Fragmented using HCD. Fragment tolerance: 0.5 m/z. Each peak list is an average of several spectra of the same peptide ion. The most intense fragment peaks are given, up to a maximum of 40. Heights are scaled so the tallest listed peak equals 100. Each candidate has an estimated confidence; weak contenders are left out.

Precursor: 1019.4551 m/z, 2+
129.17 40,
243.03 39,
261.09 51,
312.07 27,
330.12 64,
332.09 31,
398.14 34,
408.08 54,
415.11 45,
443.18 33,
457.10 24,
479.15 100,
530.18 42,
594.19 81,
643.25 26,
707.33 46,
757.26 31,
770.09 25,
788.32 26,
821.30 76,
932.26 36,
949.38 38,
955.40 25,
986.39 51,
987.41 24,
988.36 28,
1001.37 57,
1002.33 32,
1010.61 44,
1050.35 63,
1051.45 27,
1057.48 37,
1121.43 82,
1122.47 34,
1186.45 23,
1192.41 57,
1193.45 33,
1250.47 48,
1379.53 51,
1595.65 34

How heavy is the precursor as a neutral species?
Take the m/z, subtract 1.00728, multiply what remains by 2, and you get 2036.896 Da.

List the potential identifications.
{"LSGGQSEEEATQNLDAM(ox)NK": 0.99}

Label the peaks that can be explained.
243.03: y2-H2O | 261.09: y2 | 408.08: y3 | 415.11: a5 | 443.18: b5 | 479.15: y4 | 530.18: b6 | 594.19: y5 | 707.33: y6 | 770.09: b8-H2O | 788.32: b8 | 821.30: y7 | 949.38: y8 | 988.36: b10 | 1010.61: parent-H2O++ | 1050.35: y9 | 1051.45: y9 isotope | 1121.43: y10 | 1122.47: y10 isotope | 1250.47: y11 | 1379.53: y12 | 1595.65: y14

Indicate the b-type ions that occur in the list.
b5, b6, b8 and b10.